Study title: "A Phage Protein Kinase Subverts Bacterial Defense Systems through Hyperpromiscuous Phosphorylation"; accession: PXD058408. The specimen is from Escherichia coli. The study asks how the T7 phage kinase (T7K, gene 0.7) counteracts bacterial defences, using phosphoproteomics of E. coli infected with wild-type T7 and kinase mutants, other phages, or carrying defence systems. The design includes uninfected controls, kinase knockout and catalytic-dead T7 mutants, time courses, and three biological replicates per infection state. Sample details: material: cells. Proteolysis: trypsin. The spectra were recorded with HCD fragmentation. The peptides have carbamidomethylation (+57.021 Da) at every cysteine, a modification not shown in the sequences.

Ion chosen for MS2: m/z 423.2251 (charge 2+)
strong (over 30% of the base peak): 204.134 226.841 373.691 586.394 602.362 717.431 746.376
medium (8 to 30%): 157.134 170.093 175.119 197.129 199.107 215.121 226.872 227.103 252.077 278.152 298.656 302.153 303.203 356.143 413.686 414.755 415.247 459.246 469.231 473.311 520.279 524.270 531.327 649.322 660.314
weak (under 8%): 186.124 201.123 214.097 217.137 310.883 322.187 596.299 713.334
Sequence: VPEELMK [98%]
Modified residues: none
Molecular formula: C37H64N8O12S
Calculated monoisotopic mass: 844.4364 Da
Precursor mass error: -0.9 ppm
Bonds covered: 4 of 6
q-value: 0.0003
Taxon: Escherichia coli
Precursor neutral mass: 844.436 Da
Fragment assignments: y6++ at 373.691; y6 at 746.376; y5 at 649.322; int PEEL at 469.231; int PEE at 356.143; y4 at 520.279; y2 at 278.152; b2 at 197.129